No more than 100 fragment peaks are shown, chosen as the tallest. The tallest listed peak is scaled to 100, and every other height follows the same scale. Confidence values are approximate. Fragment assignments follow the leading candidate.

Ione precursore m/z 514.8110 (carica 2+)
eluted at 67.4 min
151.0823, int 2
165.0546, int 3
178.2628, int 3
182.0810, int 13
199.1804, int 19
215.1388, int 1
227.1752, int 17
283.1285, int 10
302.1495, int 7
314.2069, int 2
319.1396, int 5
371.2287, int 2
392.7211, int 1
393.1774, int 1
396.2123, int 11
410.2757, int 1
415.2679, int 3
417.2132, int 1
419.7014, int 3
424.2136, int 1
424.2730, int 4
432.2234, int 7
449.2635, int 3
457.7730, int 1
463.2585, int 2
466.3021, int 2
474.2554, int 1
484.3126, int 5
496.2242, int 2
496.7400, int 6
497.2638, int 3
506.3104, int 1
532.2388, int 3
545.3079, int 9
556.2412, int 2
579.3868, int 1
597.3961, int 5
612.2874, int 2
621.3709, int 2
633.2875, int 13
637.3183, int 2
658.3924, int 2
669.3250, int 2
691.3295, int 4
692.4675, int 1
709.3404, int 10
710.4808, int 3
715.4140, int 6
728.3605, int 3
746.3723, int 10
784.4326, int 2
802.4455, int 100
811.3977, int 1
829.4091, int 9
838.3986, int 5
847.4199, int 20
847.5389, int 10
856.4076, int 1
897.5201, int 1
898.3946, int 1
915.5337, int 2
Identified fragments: 182.0810 -> y1 +Y; 319.1396 -> y2 +H; 432.2234 -> y3 +L; 545.3079 -> y4 +L; 658.3924 -> y5 +L; 715.4140 -> y6 +G; 802.4455 -> y7 +S; 915.5337 -> y8 +I; 227.1752 -> b2 +II; 314.2069 -> b3 +S; 371.2287 -> b4 +G; 484.3126 -> b5 +L; 597.3961 -> b6 +L; 710.4808 -> b7 +L; 847.5389 -> b8 +H; 424.2730 -> b8^2; 784.4326 -> y7-18; 392.7211 -> y7-18^2; 897.5201 -> y8-18; 449.2635 -> y8-18^2; 466.3021 -> b5-18; 579.3868 -> b6-18; 692.4675 -> b7-18; 415.2679 -> b8-18^2; 199.1804 -> a2
Suggested sequence: IISGLLLHY
P(correct): 99%
Could also be: none close
Modifications: none; Chemical formula: C50H81N11O12; Calculated mass: 1027.6066 Da; Error: +0.8 ppm; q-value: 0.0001; Source protein: V-set and immunoglobulin domain-containing protein 10 (VSIG10, Q8N0Z9); Position in protein: 428-436; Neutral mass: 1027.607 Da
Likely co-fragmented peptide: ATFPDTLTY, charge 2, m/z 514.75; its peaks: 283.1285 -> y2; 396.2123 -> y3; 417.2132 -> b4; 497.2638 -> y4; 532.2388 -> b5; 612.2874 -> y5; 633.2875 -> b6; 709.3404 -> y6; 746.3723 -> b7; 847.4199 -> b8; 856.4076 -> y7

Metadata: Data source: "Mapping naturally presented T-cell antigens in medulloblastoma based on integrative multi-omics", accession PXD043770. Sample origin: Homo sapiens. Sample conditions: material: brain tumor tissue; clinical group: medulloblastoma; extract: HLA class I immunoprecipitation (W6/32). The peptides were measured without protease digestion. The peptide ions were fragmented by CID; the mass spectrometer was Orbitrap Fusion Lumos.